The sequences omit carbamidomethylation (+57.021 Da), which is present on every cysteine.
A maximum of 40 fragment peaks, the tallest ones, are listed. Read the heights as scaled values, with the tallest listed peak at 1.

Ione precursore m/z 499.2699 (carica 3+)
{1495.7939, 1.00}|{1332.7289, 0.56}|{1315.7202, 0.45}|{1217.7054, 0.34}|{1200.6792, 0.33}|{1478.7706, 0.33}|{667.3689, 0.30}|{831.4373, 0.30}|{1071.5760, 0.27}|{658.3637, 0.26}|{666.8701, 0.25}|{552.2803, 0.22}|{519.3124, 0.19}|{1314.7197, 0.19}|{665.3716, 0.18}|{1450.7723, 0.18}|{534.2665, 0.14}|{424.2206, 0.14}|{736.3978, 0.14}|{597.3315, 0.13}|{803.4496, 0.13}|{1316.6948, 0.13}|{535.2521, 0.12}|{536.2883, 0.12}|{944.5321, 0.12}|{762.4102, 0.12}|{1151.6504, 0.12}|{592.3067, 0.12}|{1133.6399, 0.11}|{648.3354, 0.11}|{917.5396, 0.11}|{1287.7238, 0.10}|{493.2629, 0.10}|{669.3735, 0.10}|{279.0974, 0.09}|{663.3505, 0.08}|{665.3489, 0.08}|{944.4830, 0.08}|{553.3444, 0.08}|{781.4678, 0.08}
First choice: YDKKGPAAIQKNY, 0.99
Modified residues: none | Formula: C68H106N18O20 | Calculated mass: 1494.7831 Da | Protein: Keratin, type I cytoskeletal 9 (KRT9, P35527) | Position in protein: 189-201 | Residues whose order the peaks leave open: K3-G5, P6-A7
Interpreted peaks: 1495.7939 -> p; 1332.7289 -> y12; 1315.7202 -> y12-NH3; 1217.7054 -> y11; 1200.6792 -> b11; 667.3689 -> y12²⁺ 13C; 831.4373 -> b8; 658.3637 -> y12-NH3²⁺; 666.8701 -> y12²⁺; 552.2803 -> y4; 1314.7197 -> b12; 665.3716 -> y5; 534.2665 -> y4-H2O; 424.2206 -> y3; 736.3978 -> y6; 803.4496 -> a8; 535.2521 -> y4-NH3; 944.5321 -> b9; 592.3067 -> b5; 648.3354 -> y5-NH3; 493.2629 -> p-H2O³⁺; 279.0974 -> b2; 944.4830 -> y9-NH3

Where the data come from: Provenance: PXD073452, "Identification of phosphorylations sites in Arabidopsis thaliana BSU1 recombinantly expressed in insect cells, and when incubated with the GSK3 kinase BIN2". Sample origin: Arabidopsis thaliana. Peptides were produced with chymotrypsin as the protease.